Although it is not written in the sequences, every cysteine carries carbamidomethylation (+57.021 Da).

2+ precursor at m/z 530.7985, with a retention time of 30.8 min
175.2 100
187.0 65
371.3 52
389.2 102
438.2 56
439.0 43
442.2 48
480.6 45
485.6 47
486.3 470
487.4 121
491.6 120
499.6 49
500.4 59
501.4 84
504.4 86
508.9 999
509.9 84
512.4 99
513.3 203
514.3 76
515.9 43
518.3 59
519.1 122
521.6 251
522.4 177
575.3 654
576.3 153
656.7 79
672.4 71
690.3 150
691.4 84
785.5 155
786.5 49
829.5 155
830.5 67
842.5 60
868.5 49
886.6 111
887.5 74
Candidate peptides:
1. TLRDWLTR (very strong, 99%)
Formula: C47H77N15O13; Calculated monoisotopic mass: 1059.5825 Da; Mass error: -0.1 ppm; Matched intensity: 50%; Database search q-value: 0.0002; Source protein: Probable arabinosyltransferase A (embA, P9WNL9); Order not fixed by the main ion series: T1-R3
Peak labels: 175.2 y1 +R, 389.2 y3 +LT, 575.3 y4 +W, 690.3 y5 +D, 486.3 b4, 785.5 b6 +WL, 886.6 b7 +T, 829.5 y6-NH3, 868.5 b7-H2O, 187.0 a2, 521.6 precursor-H2O++, 487.4 b4 13C, 576.3 y4 13C, 691.4 y5 13C, 786.5 b6 13C, 830.5 y6-NH3 13C, 887.5 b7 13C

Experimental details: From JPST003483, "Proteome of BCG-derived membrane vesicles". The sample was obtained from Mycobacterium tuberculosis variant bovis BCG. The digest was prepared with trypsin. Spectra from LTQ Orbitrap Velos Pro. Low-resolution MS/MS; allow 0.5 m/z on fragment masses.